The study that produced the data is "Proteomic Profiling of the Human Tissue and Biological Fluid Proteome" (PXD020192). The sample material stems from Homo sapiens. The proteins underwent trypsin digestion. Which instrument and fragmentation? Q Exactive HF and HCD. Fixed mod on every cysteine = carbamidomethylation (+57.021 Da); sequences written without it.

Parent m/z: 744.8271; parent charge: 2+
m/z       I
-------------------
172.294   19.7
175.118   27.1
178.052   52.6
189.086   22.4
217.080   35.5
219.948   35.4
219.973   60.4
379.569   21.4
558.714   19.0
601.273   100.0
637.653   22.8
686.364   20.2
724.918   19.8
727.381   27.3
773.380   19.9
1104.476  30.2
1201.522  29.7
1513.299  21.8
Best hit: SEAPGGGCSSGGAAPAR, 0.90
PTMs: only the fixed ones; Theoretical neutral mass: 1487.6423 Da; Matched intensity: 49%; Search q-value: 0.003; Source protein: Sodium- and chloride-dependent GABA transporter 3 (SLC6A11, P48066); Position in protein: 21-37; Species: Homo sapiens; Peptide ends: one end was not made by the enzyme; Order not fixed by the main ion series: S1-E2, G5-C8, S10-A16
Annotation: 175.118 [y1]; 686.364 [y8]; 773.380 [y9]; 1104.476 [y13]; 1201.522 [y14]; 601.273 [y14++]; 217.080 [b2]; 189.086 [a2]